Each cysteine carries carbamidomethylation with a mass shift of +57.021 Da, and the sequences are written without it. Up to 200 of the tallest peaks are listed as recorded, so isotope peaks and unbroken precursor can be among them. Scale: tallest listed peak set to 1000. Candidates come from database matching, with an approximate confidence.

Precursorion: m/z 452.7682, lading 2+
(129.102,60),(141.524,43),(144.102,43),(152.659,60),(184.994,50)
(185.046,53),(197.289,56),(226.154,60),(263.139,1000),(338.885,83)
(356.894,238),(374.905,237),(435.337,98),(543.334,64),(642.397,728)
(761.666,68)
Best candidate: KPFLGVPF (weak)
Measured neutral mass: 903.522 Da
Explained peaks: b2 at 226.154, y2 at 263.139, b5 at 543.334, b6 at 642.397

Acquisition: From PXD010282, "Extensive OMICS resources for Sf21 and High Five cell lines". Organisms in this study: Spodoptera frugiperda and Trichoplusia ni. Experimental condition: strain: High Five; material: cells; extract: tryptic peptides, high pH reversed-phase prefractionated; method: MaxQuant Andromeda peak list, HCD FTMS. The proteins underwent trypsin digestion. The peak lists were processed by MaxQuant, which moves fragments of known charge to their 1+ m/z.